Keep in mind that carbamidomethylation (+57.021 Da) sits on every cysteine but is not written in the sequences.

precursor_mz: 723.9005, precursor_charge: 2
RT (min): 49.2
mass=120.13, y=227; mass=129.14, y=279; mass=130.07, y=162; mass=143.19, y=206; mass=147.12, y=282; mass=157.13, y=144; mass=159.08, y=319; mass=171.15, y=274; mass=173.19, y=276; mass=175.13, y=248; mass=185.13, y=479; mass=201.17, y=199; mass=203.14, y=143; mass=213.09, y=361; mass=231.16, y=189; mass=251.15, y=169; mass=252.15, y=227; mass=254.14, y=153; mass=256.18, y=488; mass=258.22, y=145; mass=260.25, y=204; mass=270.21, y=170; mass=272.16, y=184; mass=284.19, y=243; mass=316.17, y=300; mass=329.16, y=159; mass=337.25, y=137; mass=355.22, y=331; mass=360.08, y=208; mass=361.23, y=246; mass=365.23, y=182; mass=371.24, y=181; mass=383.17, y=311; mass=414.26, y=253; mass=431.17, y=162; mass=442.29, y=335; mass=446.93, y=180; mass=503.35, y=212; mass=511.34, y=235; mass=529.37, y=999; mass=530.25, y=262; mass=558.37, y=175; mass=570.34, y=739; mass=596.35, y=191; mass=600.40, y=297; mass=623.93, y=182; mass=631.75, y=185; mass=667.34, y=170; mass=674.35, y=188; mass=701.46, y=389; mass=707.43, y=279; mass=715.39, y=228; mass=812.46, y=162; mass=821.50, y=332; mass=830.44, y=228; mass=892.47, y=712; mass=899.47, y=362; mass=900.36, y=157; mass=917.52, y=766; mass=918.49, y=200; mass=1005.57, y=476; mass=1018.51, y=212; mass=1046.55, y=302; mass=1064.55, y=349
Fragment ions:
- 175.13: y1+
- 570.34: y5+
- 707.43: y6+
- 821.50: y7+
- 892.47: y8+
- 446.93: y8++
- 1005.57: y9+
- 503.35: y9++
- 596.35: y10++
- 667.34: y12++
- 185.13: b2+
- 256.18: b3+
- 442.29: b4+
- 414.26: a4+
- 157.13: a2+ or y1-H2O+
- 159.08: imm W
Potential peptides:
1. IAAWLANHPQVAR, secure
Mods: none | Formula: C66H103N21O16 | Explained intensity: 31% | Neutral mass: 1445.786 Da | Residues the ladder does not order: P9-A12

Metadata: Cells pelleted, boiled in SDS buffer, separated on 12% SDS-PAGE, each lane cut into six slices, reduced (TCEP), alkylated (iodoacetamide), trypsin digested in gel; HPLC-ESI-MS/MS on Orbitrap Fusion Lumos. The sample was digested using trypsin. Note that the instrument was Orbitrap Fusion Lumos. The fragment scans are low resolution (about ±0.5 m/z).